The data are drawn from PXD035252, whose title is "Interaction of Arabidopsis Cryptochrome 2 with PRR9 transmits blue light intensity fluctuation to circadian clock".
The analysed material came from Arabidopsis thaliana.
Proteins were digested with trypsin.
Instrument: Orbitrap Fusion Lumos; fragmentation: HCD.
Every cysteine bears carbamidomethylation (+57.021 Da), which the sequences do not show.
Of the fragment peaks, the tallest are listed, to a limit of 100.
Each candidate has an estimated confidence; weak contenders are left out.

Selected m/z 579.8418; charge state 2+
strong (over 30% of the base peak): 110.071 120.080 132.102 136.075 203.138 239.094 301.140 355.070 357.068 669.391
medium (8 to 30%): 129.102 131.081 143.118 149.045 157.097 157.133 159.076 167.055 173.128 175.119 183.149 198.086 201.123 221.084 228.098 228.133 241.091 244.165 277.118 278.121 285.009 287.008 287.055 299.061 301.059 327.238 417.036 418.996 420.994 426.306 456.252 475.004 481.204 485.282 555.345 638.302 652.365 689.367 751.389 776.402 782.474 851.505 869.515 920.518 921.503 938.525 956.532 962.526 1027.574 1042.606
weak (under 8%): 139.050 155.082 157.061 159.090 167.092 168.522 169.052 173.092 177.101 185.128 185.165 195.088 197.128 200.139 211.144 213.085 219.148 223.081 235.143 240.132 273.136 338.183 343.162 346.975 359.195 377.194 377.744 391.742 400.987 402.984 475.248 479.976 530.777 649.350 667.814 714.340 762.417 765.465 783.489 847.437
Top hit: KVVVENISSAL
ID confidence: 99%
Mods: none
Intensity explained: 22%
Bond coverage: 7 of 10
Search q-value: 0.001
Precursor neutral mass: 1157.669 Da
Cleavage: one end was not made by the enzyme
Order taken from the database: K1-V3
Labelled peaks: y1 at 132.102, y2-H2O at 185.128, y2 at 203.138, b2-NH3 at 211.144, b3 at 327.238, internal VEN at 343.162, y4-H2O at 359.195, b7 2+ at 391.742, b4 at 426.306, b5 at 555.345, b6-NH3 at 652.365, b6 at 669.391, b7 at 782.474, b9-H2O at 938.525, b9 at 956.532, b10 at 1027.574